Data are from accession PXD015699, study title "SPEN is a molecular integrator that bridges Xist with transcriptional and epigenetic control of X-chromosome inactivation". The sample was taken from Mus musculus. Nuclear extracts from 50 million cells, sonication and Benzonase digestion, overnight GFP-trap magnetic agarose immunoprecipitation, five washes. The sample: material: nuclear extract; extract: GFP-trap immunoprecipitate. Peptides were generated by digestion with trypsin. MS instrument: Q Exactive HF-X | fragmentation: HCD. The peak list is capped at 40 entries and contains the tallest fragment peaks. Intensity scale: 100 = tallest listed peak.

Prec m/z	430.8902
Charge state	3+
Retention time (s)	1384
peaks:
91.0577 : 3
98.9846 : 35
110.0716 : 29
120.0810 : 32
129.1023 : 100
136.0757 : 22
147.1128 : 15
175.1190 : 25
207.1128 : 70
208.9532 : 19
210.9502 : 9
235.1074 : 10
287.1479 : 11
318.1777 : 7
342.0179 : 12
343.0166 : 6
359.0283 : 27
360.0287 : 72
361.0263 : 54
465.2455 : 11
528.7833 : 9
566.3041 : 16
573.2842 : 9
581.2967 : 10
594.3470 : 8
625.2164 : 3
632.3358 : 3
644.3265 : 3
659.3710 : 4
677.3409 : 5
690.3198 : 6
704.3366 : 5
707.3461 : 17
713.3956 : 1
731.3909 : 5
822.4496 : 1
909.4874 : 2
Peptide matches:
  SFFSKQPAHNK, very strong, 99%
Chemical formula: C59H87N17O16
Precursor error: -2.2 ppm
Intensity explained: 45%
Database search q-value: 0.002
Protein match: Signal-induced proliferation-associated 1-like protein 3 (Sipa1l3, G3X9J0)
Position in protein: 1438-1448
Protein's organism: Mus musculus
Measured neutral mass: 1289.649 Da
Order not shown by the fragments: S1-F2, K5-Q6, P7-N10
Peak annotations: {"147.1128": "y1", "566.3041": "y5", "822.4496": "y7", "909.4874": "y8", "528.7833": "y9++", "235.1074": "b2", "129.1023": "y1-H2O", "677.3409": "y6-NH3", "707.3461": "b6-H2O", "207.1128": "a2", "110.0716": "immonium H", "120.0810": "immonium F"}